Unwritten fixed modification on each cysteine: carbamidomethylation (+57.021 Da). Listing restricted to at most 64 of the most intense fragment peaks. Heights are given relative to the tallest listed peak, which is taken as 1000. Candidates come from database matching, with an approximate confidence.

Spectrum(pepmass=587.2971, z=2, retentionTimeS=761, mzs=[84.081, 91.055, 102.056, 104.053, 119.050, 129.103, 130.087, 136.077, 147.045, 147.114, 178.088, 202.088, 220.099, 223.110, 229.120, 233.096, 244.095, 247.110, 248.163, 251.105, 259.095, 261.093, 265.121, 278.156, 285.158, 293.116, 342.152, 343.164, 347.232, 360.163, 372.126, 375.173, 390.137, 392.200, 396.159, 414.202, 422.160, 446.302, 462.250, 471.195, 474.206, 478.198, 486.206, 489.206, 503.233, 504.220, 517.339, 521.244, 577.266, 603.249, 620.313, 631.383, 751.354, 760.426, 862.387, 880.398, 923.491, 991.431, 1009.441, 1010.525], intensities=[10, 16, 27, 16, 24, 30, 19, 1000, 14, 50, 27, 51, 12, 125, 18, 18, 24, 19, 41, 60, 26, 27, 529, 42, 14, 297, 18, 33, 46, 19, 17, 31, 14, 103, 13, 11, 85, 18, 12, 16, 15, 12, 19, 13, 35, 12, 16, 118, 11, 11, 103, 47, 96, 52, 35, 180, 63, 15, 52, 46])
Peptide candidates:
1. YSYENAVVTK | 99%
Modifications: none
Formula: C53H80N12O18
Calculated monoisotopic mass: 1172.5714 Da
Precursor mass error: +7.1 ppm
Explained intensity: 66%
Organism: Saccharomyces cerevisiae
Labelled peaks:
  84.081 immonium K-NH3
  102.056 immonium E
  129.103 y1-H2O+
  130.087 y1-NH3+
  136.077 immonium Y
  147.114 y1+
  223.110 a2+
  233.096 b2-H2O+
  244.095 internal-EN
  248.163 y2+
  251.105 b2+
  265.121 internal-YE-CO
  285.158 internal-NAV
  293.116 internal-YE
  347.232 y3+
  396.159 b3-H2O+
  414.202 internal-ENAV
  446.302 y4+
  462.250 y8++
  478.198 internal-YENA
  517.339 y5+
  631.383 y6+
  760.426 y7+
  923.491 y8+
  1010.525 y9+

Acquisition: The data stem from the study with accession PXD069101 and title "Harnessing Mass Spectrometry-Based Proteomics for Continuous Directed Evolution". The sample is from Saccharomyces cerevisiae. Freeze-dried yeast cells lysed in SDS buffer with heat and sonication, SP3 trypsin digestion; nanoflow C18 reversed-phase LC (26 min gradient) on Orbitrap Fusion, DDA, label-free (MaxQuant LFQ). Sample details: method: nano C18 LC, Orbitrap Fusion DDA, label-free. Proteins were proteolysed with trypsin. Frag. method: HCD.